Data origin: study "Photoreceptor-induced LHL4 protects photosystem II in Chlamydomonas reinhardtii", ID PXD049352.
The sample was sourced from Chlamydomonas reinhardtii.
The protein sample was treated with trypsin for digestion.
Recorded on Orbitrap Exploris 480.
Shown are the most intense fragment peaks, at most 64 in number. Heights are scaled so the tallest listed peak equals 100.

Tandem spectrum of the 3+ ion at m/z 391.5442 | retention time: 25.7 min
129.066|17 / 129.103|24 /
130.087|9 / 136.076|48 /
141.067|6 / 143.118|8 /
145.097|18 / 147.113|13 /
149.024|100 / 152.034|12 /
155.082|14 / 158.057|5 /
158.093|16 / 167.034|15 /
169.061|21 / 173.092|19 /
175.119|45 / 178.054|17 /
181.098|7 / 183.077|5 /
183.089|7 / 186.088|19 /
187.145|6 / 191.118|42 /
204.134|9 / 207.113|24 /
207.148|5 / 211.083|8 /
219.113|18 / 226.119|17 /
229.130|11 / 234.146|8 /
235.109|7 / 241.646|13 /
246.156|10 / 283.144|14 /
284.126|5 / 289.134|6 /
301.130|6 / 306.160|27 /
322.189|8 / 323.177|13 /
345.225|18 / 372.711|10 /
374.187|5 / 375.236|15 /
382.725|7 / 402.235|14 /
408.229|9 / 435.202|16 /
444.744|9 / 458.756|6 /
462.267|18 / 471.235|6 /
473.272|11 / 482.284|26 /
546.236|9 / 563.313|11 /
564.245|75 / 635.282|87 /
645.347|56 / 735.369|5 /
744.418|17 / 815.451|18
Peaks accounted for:
* 175.119 = y1
* 246.156 = y2
* 345.225 = y3
* 482.284 = y4
* 241.646 = y4++
* 645.347 = y5
* 323.177 = y5++
* 744.418 = y6
* 372.711 = y6++
* 815.451 = y7
* 408.229 = y7++
* 458.756 = y8++
* 186.088 = b2
* 169.061 = b2-NH3
* 158.093 = a2
* 229.130 = a3
* 471.235 = int AVYH
* 136.076 = imm. Y
Peptide call: GQATAVYHVAR - 99%
Chemical formula: C51H81N17O15
Matched intensity: 31%
Order not shown by the fragments: G1-Q2